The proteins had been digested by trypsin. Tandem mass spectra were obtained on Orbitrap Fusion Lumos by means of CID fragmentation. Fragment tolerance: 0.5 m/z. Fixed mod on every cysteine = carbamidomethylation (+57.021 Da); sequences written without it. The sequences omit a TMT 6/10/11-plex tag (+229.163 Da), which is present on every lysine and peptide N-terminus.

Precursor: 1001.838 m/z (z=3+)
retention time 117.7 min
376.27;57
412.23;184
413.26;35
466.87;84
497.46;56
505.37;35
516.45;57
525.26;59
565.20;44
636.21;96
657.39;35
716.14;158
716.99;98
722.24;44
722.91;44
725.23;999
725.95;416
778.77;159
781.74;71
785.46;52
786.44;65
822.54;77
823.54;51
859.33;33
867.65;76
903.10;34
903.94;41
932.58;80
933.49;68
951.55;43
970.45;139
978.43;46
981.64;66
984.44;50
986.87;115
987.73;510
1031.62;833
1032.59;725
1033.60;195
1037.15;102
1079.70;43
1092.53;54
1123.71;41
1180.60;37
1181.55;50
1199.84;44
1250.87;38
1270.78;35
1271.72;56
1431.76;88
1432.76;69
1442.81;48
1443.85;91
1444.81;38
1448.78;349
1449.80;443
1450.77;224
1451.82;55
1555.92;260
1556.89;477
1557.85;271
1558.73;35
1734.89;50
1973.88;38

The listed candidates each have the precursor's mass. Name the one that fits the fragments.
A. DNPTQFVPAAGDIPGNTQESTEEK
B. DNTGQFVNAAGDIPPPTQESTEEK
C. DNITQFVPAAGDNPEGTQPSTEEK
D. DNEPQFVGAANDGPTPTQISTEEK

A, sequence DNPTQFVPAAGDIPGNTQESTEEK.

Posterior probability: 0.99
Peaks accounted for:
  376.27 y1
  466.87 b6++
  505.37 y2
  636.21 b10++
  657.39 b4
  725.23 y11++
  778.77 b13++
  781.74 y12++
  785.46 b5
  822.54 y5
  823.54 y5 M+1
  867.65 y14++
  903.10 y15++
  932.58 b6
  951.55 y6
  986.87 y17++
  1031.62 b7
  1079.70 y7
  1180.60 y8
  1199.84 b9
  1270.78 b10
  1431.76 y11-NH3
  1432.76 y11-NH3 M+1
  1442.81 b12
  1448.78 y11
  1555.92 b13